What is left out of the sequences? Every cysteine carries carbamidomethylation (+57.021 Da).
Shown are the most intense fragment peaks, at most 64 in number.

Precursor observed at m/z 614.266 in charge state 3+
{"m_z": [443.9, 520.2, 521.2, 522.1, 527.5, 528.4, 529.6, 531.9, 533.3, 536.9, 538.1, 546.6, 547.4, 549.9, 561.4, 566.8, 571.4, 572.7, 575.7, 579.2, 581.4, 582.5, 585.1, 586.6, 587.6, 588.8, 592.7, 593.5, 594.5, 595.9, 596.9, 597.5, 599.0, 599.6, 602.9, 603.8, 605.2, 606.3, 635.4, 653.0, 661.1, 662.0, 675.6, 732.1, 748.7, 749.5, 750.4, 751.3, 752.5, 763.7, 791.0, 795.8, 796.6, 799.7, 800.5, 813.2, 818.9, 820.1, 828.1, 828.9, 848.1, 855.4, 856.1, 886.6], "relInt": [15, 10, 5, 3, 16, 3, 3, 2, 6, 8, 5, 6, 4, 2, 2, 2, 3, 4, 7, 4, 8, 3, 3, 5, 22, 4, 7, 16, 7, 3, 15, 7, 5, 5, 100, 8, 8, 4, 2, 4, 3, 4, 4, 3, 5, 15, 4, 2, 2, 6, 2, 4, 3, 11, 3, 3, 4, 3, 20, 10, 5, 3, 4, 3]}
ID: WGTM[+15.9949]NYWHNDTFPR - 99%
PTMs: oxidation on M4; Molecular formula: C84H109N23O23S; Calculated mass: 1839.7787 Da; Cleavages seen: 7 of 13; Protein match: Uncharacterized protein (Tb11.47.0024, Q387C7); Residues: 127-140; Observed mass: 1839.776 Da; Order taken from the database: T3-Y6, T11-R14
Peak annotations: 828.1 = y13++; 443.9 = y7++; 749.5 = y6+; 799.7 = y12++; 520.2 = y4+; 536.9 = y8++; 750.4 = y6+ 13C; 635.4 = y5+

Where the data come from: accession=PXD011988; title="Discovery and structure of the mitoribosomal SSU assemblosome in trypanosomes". The sample under study is from Trypanosoma brucei brucei TREU927. Sample conditions: strain: TREU927; material: affinity-purified mitoribosomal small subunit assembly intermediate. Digestion enzyme: trypsin. The mass spectrometer was LTQ Orbitrap Elite. The fragment scans are low resolution (about ±0.5 m/z).